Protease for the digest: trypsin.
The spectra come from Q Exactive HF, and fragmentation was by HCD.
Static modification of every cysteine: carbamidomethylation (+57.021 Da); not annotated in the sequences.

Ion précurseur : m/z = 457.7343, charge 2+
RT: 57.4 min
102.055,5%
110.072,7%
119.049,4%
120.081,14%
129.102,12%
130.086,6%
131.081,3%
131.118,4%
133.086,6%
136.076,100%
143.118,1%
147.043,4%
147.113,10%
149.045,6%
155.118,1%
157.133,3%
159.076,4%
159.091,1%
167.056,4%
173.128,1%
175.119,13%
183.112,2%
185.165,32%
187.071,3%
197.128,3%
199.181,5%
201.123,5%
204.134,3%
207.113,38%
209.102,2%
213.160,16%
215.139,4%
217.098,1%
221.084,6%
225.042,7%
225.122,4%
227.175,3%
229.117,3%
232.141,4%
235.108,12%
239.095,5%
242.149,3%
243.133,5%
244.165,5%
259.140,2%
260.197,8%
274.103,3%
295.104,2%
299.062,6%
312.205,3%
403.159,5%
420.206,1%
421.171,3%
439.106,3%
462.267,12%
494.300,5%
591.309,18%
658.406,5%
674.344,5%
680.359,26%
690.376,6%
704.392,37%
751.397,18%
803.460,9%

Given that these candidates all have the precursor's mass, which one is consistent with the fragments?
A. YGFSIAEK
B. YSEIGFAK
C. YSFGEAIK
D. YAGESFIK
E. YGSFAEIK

YAGESFIK, option D.

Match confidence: secure
Peak assignments:
imm(E) 102.055
imm(F) 120.081
y1-H2O 129.102
y1-NH3 130.086
imm(Y) 136.076
y1 147.113
internal GE-CO 159.076
internal GE 187.071
a2 207.113
b2-H2O 217.098
b2 235.108
y2 260.197
internal GES 274.103
b4-H2O 403.159
b4 421.171
y4 494.300
y6 680.359
y7 751.397